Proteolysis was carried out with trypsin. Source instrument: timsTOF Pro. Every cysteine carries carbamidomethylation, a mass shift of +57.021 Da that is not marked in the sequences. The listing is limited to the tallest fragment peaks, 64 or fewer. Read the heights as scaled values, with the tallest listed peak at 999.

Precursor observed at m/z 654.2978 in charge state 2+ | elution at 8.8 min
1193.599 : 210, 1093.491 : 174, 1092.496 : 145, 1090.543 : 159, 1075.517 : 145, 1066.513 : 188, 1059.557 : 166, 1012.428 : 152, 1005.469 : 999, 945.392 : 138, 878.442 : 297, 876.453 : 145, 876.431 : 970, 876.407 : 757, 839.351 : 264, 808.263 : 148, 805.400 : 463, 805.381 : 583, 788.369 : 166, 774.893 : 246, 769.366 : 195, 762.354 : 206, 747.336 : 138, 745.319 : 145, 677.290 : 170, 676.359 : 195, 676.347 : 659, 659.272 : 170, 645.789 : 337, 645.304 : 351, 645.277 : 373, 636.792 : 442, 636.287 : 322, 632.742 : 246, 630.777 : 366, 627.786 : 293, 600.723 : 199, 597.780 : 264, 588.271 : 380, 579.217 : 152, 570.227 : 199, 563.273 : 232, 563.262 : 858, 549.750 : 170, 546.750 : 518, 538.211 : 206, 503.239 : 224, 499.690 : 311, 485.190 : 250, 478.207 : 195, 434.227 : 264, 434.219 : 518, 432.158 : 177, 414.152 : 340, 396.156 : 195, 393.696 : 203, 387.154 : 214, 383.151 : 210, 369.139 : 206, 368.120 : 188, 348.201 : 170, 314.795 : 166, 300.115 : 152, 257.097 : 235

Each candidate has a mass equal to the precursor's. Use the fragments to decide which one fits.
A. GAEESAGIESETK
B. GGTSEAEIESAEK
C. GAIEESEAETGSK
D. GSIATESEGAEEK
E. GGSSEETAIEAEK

B, namely GGTSEAEIESAEK. b and y ions with a match: 1 for A, 9 for B, 0 for C, 0 for D and 0 for E.

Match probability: 0.99
Identified fragments: 434.227 is y4; 563.262 is y5; 676.347 is y6; 805.400 is y7; 876.431 is y8; 1005.469 is y9; 503.239 is y9^2; 1092.496 is y10; 546.750 is y10^2; 788.369 is y7-NH3; 588.271 is y11-H2O^2; 485.190 is b6-H2O; 645.304 is parent-H2O^2; 645.789 is parent-NH3^2; 1093.491 is y10 M+1